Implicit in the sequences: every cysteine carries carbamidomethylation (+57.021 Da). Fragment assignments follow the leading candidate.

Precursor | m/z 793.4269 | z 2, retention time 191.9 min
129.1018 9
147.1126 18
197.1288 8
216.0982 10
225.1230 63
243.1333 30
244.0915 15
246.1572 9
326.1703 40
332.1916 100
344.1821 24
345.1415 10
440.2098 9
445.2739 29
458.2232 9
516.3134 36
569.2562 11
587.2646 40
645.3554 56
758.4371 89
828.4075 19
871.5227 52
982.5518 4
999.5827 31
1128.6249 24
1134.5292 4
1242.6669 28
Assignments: 332.1916 y3, 758.4371 y7, 225.1230 b2-H2O, 645.3554 y6, 871.5227 y8, 326.1703 b3-H2O, 587.2646 b5, 516.3134 y5, 999.5827 y9, 243.1333 b2, 445.2739 y4, 1242.6669 y11, 1128.6249 y10, 344.1821 b3, 828.4075 b7, 147.1126 y1, 244.0915 internal-NE, 569.2562 b5-H2O, 216.0982 internal-TN, 345.1415 internal-TNE, 129.1018 y1-H2O, 440.2098 b4-H2O, 458.2232 b4, 982.5518 y9-NH3
Call: (+42.01)-SLTNEQIIEAIGQK
Reliability: high, 99%
Alternative assignments: none
Mods: acetylation on the N-terminus | Chemical formula: C68H116N18O25 | Error: +2.1 ppm | Share of listed intensity explained: 97% | Cleavages seen: 11 of 13 | Taxon: Pseudomonas putida | Measured neutral mass: 1584.839 Da | Residues whose order the peaks leave open: S1-L2, G12-Q13

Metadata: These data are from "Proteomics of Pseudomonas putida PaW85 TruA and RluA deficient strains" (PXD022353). Sample: Pseudomonas putida KT2440. Sample details: strain: PaW85 (KT2440 isogenic); material: whole cells; genotype: wild type; medium: M9 glucose + casamino acids; time: mid-log phase. The proteins were cleaved with trypsin. Source instrument: LTQ Orbitrap XL.